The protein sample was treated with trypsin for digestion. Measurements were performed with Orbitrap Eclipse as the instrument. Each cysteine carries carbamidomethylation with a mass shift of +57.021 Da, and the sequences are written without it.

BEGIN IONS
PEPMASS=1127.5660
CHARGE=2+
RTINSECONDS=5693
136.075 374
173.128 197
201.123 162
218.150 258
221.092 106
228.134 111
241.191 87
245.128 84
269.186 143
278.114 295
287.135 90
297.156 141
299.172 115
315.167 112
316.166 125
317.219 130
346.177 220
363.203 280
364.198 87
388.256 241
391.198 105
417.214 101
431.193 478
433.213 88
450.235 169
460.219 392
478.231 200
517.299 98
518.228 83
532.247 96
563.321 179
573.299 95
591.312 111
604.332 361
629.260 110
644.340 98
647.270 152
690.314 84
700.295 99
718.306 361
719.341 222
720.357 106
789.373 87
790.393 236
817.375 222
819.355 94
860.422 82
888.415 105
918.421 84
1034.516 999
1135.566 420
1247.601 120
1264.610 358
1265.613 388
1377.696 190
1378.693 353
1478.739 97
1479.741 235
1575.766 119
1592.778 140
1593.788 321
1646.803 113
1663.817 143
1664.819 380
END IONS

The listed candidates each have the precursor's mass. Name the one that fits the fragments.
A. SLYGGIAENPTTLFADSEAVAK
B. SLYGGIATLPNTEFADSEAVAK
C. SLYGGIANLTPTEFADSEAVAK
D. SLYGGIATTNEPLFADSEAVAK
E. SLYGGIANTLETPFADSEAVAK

E; SLYGGIANTLETPFADSEAVAK. Matched ions (b and y): 11 for A, 11 for B, 13 for C, 11 for D and 16 for E.

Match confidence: 99%
Explained peaks: 136.075 imm Y; 173.128 a_2; 201.123 b_2; 218.150 y_2; 221.092 int YG; 228.134 int GGI; 245.128 int PF; 278.114 int YGG; 287.135 int ANT; 299.172 int IAN; 316.166 int PFA; 317.219 y_3; 346.177 b_3-H2O; 388.256 y_4; 391.198 int LYGG; 417.214 int TPFA; 431.193 int PFAD; 450.235 a_5; 460.219 b_5-H2O; 478.231 b_5; 517.299 y_5; 518.228 int PFADS; 563.321 a_6; 573.299 b_6-H2O; 591.312 b_6; 604.332 y_6; 644.340 b_7-H2O; 647.270 int PFADSE; 790.393 y_8; 860.422 b_9-NH3; 1034.516 y_10; 1135.566 y_11; 1264.610 y_12; 1265.613 y_12 13C; 1377.696 y_13; 1478.739 y_14; 1575.766 y_15-NH3; 1592.778 y_15; 1646.803 y_16-NH3; 1663.817 y_16